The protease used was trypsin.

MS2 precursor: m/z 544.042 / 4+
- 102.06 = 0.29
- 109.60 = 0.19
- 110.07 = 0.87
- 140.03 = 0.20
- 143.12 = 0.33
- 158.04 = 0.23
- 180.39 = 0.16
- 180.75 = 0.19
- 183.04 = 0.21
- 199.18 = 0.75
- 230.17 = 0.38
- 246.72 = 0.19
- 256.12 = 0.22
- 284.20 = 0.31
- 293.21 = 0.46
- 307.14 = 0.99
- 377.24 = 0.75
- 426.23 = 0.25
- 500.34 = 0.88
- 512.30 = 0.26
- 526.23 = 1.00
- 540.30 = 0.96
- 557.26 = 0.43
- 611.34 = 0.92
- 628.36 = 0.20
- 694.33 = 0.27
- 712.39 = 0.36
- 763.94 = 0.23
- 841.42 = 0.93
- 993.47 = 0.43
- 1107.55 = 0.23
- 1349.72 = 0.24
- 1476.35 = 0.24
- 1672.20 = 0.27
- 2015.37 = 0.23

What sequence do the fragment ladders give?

The precursor's neutral mass is 2172.139 Da, given m/z 544.042 and charge 4+.

Start at 19.018 (water plus a proton) and follow the y series from the C-terminus:
y ion 426.23: +407.21 = a gap (residues unknown)
y ion 557.26: +131.03 = M
y ion 694.33: +137.07 = H
y ion 993.47: +299.14 = a gap (residues unknown)
From the final y ion to the whole peptide (MH+): 1179.68 = a gap (residues unknown)

b ions read from the N-terminal end; the starting point is a proton (1.007):
b1 377.24: +376.23 = F with the terminal +229.16
b2 540.30: +163.06 = Y
b3 611.34: +71.04 = A
b4 712.39: +101.05 = T
b5 841.42: +129.03 = E

b 841.42 plus y 993.47 differs from the neutral mass plus two protons by 339.26 = a gap (residues unknown)

Partial sequence: [TMT6plex]-FYATE<gap 339.26><gap 299.14>HM<gap 407.21>.

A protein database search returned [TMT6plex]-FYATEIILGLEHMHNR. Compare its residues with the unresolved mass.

IIL weighs 339.252, for the gap of 339.26.
GLE weighs 299.148, for the gap of 299.14.
HNR weighs 407.203, for the gap of 407.21.
Total: 2172.135 Da calculated, 2172.139 Da from the precursor.

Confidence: near certain
Peak assignments:
E immonium	102.06
H immonium	110.07
tag ion	230.17
int ILG	284.20
b_1	377.24
y_3	426.23
a_2	512.30
b_2	540.30
y_4	557.26
b_3	611.34
y_5	694.33
b_4	712.39
b_5	841.42
y_8	993.47